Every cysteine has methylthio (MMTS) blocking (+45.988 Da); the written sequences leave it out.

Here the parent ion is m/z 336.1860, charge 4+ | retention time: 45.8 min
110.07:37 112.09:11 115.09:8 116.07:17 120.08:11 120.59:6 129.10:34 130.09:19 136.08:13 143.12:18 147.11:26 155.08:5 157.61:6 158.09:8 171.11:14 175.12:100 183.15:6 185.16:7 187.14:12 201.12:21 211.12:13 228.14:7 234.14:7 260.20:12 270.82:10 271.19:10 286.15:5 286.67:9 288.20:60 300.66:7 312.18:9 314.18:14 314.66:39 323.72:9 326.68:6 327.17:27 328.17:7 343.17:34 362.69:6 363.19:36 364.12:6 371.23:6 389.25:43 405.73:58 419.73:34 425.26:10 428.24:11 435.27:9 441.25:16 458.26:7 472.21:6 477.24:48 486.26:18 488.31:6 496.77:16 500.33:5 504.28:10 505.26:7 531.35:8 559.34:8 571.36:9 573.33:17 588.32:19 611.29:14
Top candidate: ARDERPLDTIR
Chance of being right: 0.99
Lower-ranked matches: n/a
Mods: none
Formula: C55H96N20O19
Calculated monoisotopic mass: 1340.7161 Da
Mass error: -0.9 ppm
Cleavages seen: 9 of 10
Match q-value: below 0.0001
Peak assignments: 112.09 -> Imm-R-NH3, 158.09 -> y1-NH3+, 175.12 -> y1+, 211.12 -> b2-NH3+, 228.14 -> b2+, 286.15 -> int ER, 288.20 -> y2+, 314.66 -> b5++, 343.17 -> b3+, 363.19 -> b6++, 371.23 -> y3-H2O+, 389.25 -> y3+, 419.73 -> b7++, 472.21 -> b4+, 477.24 -> b8++, 486.26 -> y4-H2O+, 504.28 -> y4+, 611.29 -> b5-NH3+

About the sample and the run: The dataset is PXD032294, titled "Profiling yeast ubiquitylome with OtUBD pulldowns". Source species: Saccharomyces cerevisiae. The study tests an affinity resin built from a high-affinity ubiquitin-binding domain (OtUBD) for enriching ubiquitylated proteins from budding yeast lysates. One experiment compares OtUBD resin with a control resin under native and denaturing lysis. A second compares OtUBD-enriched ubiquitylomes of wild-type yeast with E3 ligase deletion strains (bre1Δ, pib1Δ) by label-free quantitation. The sample: material: whole cell lysate, affinity pulldown eluate; medium: YPD; time: mid-exponential phase. Proteolysis: trypsin. MS/MS acquired on Q Exactive.